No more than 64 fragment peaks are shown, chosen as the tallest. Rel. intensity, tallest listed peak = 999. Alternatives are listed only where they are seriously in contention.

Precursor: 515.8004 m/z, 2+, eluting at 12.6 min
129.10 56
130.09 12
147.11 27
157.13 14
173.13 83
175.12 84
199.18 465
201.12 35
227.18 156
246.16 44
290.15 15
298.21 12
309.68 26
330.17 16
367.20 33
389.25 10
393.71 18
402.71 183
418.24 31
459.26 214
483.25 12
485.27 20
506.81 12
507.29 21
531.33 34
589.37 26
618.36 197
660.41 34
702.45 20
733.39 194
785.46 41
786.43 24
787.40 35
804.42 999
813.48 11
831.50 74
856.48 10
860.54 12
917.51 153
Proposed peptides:
- IIADSLKDR (confidence 99%)
Modified residues: none
Chemical formula: C44H79N13O15
Calculated monoisotopic mass: 1029.5819 Da
Mass error: +4.3 ppm
Bond coverage: 8 of 8
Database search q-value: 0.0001
Measured neutral mass: 1029.586 Da
Peak labels: 173.13 = internal-SL-CO; 175.12 = y1; 199.18 = a2; 201.12 = internal-SL; 227.18 = b2; 290.15 = y2; 298.21 = b3; 309.68 = y5++; 367.20 = y6++; 393.71 = y7-H2O++; 402.71 = y7++; 418.24 = y3; 459.26 = y8++; 507.29 = precursor-NH3++; 531.33 = y4; 618.36 = y5; 733.39 = y6; 787.40 = y7-NH3; 804.42 = y7; 856.48 = b8; 917.51 = y8

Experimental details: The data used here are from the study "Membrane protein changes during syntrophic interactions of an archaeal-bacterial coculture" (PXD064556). Species in the dataset: Nitratidesulfovibrio vulgaris str. Hildenborough and Methanococcus maripaludis S2. Experimental condition: treatment: monoculture; material: whole cells; medium: CCMA medium, anaerobic, 37 °C; time: stationary phase. The proteins had been digested by trypsin. Recorded with HCD fragmentation (instrument: Orbitrap Exploris 480).